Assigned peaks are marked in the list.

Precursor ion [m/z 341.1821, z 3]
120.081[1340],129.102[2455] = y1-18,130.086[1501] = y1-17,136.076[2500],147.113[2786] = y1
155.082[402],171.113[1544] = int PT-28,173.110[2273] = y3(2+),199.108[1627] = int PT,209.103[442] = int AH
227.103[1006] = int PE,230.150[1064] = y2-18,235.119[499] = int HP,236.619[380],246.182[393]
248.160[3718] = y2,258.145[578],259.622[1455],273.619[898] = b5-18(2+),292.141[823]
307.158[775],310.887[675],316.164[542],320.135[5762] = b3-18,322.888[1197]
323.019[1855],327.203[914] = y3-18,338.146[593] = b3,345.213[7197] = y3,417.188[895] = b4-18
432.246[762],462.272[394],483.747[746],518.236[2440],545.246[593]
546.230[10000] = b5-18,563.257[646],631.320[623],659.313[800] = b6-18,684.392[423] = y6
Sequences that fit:
* EAHPEIPTK - near certain, 99%
Elemental formula: C45H72N12O15
Precursor mass error: +0.5 ppm
Matched intensity: 71%
Backbone bonds with an ion: 4 of 8
Neutral mass: 1020.524 Da
Residues whose order the peaks leave open: E1-H3, P4-I6

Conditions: The peptides come from proteins digested with trypsin. MS/MS acquired on Q Exactive HF.